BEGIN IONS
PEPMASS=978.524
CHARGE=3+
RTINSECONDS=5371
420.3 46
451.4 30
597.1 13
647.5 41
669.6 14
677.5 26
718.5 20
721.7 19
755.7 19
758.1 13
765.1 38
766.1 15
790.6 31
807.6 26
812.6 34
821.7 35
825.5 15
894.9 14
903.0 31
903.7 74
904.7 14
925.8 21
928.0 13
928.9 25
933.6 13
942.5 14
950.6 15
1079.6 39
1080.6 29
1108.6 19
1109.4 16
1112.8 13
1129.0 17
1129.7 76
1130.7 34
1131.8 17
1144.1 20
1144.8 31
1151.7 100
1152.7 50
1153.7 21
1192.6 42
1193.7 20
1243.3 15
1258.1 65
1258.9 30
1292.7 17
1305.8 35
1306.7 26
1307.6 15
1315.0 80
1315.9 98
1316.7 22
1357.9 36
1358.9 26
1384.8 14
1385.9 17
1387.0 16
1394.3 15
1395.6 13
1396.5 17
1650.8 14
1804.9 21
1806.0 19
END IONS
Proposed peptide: (+304.21)-DGTVLC(+57.02)ELINSLYPEGQAPVK(+304.21) and a sodium ion in place of a proton (+21.982 Da), position not fixed by the fragments
Posterior probability: 0.90
Lower-ranked matches: n/a
Protein: Transgelin-2 (Tagln2, Q5XFX0)
Interpreted peaks: b1 (420.3) | y1 (451.4) | b8²⁺ (597.1) | y3 (647.5) | b4 (677.5) | y4 (718.5) | y11²⁺ (758.1) | b5 (790.6) | y6 (903.7) | y6+i (904.7) | y14²⁺ (928.0) | b6 (950.6) | b7 (1079.6) | b7+i (1080.6) | b17²⁺ (1108.6) | y17²⁺ (1129.0) | b18²⁺ (1144.1) | y8 (1151.7) | y8+i (1152.7) | b19²⁺ or b8 (1192.6) | y20²⁺ (1258.1) | b9 (1305.8) | b9+i (1306.7)

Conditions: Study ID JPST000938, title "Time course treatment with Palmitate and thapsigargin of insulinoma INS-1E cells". Origin (species): Rattus rattus. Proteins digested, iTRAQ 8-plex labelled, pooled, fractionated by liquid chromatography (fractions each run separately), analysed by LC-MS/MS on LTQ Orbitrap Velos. Proteins were proteolysed with trypsin. The fragmentation method was CID, and the measurements were made on LTQ Orbitrap Velos. Fragment tolerance: 0.5 m/z.